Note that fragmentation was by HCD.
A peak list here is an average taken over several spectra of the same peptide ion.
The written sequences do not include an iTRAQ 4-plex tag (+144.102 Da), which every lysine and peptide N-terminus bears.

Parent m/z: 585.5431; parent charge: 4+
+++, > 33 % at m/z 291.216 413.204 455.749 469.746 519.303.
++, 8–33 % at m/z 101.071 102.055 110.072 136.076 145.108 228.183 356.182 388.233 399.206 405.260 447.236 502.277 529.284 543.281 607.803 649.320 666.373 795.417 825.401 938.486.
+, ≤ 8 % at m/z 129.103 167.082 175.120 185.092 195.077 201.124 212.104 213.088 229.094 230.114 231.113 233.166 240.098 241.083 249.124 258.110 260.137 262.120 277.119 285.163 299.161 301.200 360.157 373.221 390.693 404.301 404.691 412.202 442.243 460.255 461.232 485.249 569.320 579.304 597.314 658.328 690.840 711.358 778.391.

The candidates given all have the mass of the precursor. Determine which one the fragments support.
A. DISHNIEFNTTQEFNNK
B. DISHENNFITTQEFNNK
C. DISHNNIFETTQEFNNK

DISHNNIFETTQEFNNK, listed as C. Matched b and y ions: 14 for A, 12 for B and 19 for C.

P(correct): 99%
Ions assigned: 101.071 -> imm(Q), 102.055 -> imm(E), 110.072 -> imm(H), 145.108 -> whole tag, 201.124 -> internal IS, 212.104 -> internal TQ-H2O, 229.094 -> internal NN, 230.114 -> internal TQ, 240.098 -> internal QE-H2O, 249.124 -> internal FE-CO, 258.110 -> internal QE, 260.137 -> b(1)+, 262.120 -> internal FN, 277.119 -> internal FE, 291.216 -> y(1)+, 299.161 -> b(4)++, 356.182 -> b(5)++, 373.221 -> b(2)+, 388.233 -> y(2)-NH3+, 404.691 -> b(6)-NH3++, 405.260 -> y(2)+, 413.204 -> b(6)++, 442.243 -> b(3)-H2O+, 460.255 -> b(3)+, 461.232 -> b(7)-NH3++, 469.746 -> b(7)++, 502.277 -> y(3)-NH3+, 519.303 -> y(3)+, 543.281 -> b(8)++, 569.320 -> a(4)+, 579.304 -> b(4)-H2O+, 597.314 -> b(4)+, 607.803 -> b(9)++, 658.328 -> b(10)++, 666.373 -> y(4)+, 711.358 -> b(5)+, 778.391 -> y(5)-NH3+, 795.417 -> y(5)+, 825.401 -> b(6)+, 938.486 -> b(7)+